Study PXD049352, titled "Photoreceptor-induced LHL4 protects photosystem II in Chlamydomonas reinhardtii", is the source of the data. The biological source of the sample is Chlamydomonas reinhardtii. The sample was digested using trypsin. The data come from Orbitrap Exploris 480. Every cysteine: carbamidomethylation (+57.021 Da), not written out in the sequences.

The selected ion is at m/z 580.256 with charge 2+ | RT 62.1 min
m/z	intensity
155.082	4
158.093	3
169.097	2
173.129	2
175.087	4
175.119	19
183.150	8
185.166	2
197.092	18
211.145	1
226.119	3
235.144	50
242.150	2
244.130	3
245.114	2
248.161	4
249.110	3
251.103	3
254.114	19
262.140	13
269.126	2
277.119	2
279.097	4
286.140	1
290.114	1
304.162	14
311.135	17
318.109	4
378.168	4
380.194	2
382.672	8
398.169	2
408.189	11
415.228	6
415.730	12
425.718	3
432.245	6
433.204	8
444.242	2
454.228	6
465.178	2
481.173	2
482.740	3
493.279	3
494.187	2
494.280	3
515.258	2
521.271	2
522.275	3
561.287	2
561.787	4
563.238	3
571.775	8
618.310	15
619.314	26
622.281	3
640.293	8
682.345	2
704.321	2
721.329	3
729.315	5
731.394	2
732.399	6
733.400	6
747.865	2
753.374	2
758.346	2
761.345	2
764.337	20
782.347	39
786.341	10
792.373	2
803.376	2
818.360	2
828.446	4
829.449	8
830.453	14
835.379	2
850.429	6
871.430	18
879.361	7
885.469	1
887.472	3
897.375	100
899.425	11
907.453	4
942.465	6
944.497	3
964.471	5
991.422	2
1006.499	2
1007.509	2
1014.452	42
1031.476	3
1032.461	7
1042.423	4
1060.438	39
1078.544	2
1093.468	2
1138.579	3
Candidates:
1. VYDW[Oxidation]FEER, probability 75%
2. another sequence or form, probability 25%
Neutral mass: 1158.497 Da
Marked peaks:
* 897.375 = y6
* 235.144 = a2
* 1060.438 = y7
* 782.347 = y5
* 764.337 = y5-H2O
* 175.119 = y1
* 304.162 = y2
* 382.672 = y5-H2O(2+)
* 433.204 = y3
* 879.361 = y6-H2O
* 1042.423 = y7-H2O
* 318.109 = internal-DW[Oxidation]
* 279.097 = internal-YD
* 378.168 = b3
* 251.103 = internal-YD-CO
* 158.093 = y1-NH3
* 481.173 = internal-YDW[Oxidation]
* 465.178 = internal-DW[Oxidation]F
* 277.119 = internal-FE
* 290.114 = internal-DW[Oxidation]-CO